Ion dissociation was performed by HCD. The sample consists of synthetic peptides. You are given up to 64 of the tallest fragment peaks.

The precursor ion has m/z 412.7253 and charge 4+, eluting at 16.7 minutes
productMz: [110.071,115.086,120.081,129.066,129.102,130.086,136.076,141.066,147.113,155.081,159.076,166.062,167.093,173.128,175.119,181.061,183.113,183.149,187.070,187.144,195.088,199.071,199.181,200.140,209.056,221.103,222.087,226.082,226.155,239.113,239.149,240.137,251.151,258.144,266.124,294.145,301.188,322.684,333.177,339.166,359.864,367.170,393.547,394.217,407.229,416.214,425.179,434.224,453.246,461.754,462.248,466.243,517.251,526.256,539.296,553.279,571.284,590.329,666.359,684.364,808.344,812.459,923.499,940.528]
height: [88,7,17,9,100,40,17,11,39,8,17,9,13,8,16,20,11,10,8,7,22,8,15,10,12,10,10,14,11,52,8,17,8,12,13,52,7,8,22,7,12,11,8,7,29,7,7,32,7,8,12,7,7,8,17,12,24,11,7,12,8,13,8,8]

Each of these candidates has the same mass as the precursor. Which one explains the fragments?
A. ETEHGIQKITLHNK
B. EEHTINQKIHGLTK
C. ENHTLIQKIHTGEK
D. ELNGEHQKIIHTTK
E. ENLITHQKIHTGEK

The answer is E, ENLITHQKIHTGEK.

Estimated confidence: confident, 99%
Labelled peaks: 147.113 -> y(1), 333.177 -> y(3), 167.093 -> y(3)^2, 434.224 -> y(4), 571.284 -> y(5), 684.364 -> y(6), 812.459 -> y(7), 940.528 -> y(8), 359.864 -> y(9)^3, 393.547 -> y(10)^3, 539.296 -> b(9)^2, 129.102 -> y(1)-18, 130.086 -> y(1)-17, 258.144 -> y(2)-18, 416.214 -> y(4)-18, 553.279 -> y(5)-18, 666.359 -> y(6)-18, 923.499 -> y(8)-17, 461.754 -> y(8)-18^2, 462.248 -> y(8)-17^2, 226.082 -> b(2)-18, 339.166 -> b(3)-18, 367.170 -> internal-THQ, 394.217 -> internal-HQK, 425.179 -> internal-HTGE, 110.071 -> Imm-H